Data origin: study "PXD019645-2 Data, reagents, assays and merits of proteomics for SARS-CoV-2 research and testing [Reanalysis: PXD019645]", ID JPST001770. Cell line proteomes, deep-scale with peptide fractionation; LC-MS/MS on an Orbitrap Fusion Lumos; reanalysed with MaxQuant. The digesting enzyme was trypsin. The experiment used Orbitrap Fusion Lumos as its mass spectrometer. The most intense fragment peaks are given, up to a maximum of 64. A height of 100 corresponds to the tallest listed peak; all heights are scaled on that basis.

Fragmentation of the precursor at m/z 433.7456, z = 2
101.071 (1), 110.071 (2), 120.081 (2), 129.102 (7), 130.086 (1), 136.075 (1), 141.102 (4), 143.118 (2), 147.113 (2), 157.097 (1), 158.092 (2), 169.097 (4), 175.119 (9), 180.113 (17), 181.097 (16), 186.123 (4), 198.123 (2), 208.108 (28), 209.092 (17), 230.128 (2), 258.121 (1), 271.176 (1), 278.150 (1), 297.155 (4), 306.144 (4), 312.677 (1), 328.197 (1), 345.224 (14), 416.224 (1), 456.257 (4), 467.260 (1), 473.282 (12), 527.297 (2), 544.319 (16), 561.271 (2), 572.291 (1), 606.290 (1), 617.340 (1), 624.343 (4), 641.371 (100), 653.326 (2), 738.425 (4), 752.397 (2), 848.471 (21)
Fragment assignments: 175.119 = y1 +R, 345.224 = y3 +GL, 473.282 = y4 +Q, 544.319 = y5 +A, 641.371 = y6 +P, 738.425 = y7 +P, 158.092 = y1-NH3, 271.176 = y2-NH3, 328.197 = y3-NH3, 456.257 = y4-NH3, 527.297 = y5-NH3, 624.343 = y6-NH3, 312.677 = y6-NH3++, 208.108 = b2-H2O, 209.092 = b2-NH3, 306.144 = b3-NH3, 561.271 = b6-H2O, 101.071 = a1, 198.123 = a2, 141.102 = internal PA-CO, 169.097 = internal PA, 297.155 = internal PAQ, 467.260 = internal PAQGL
Suggested sequence: QPPAQGLR
How sure: high
Modified residues: none
Calculated monoisotopic mass: 865.4770 Da
Precursor error: -0.4 ppm
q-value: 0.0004
Precursor neutral mass: 865.477 Da